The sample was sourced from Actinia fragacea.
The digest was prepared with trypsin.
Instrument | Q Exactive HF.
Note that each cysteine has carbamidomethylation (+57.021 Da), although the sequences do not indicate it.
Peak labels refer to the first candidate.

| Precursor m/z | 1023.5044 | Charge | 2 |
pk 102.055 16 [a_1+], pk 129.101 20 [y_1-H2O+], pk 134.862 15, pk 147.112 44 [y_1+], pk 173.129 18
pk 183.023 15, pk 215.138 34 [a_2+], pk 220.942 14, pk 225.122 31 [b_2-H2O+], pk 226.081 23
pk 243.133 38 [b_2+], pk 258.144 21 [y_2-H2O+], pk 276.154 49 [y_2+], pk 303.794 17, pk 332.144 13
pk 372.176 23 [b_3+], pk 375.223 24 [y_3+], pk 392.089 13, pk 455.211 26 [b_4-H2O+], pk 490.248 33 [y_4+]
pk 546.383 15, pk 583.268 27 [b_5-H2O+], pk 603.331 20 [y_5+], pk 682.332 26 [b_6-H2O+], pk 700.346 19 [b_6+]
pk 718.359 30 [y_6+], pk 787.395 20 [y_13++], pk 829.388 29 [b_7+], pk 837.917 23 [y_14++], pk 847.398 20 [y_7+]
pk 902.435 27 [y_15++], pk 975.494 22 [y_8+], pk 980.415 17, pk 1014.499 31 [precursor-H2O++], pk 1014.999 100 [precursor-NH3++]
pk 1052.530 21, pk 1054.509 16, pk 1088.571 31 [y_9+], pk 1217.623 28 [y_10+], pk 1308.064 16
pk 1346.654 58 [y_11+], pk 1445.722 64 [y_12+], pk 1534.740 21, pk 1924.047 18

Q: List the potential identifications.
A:
  ELETQVEELKEDLDVEK | 90%

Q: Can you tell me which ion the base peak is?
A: At m/z 1014.999: precursor-NH3++, corresponding to the whole peptide after loss of ammonia.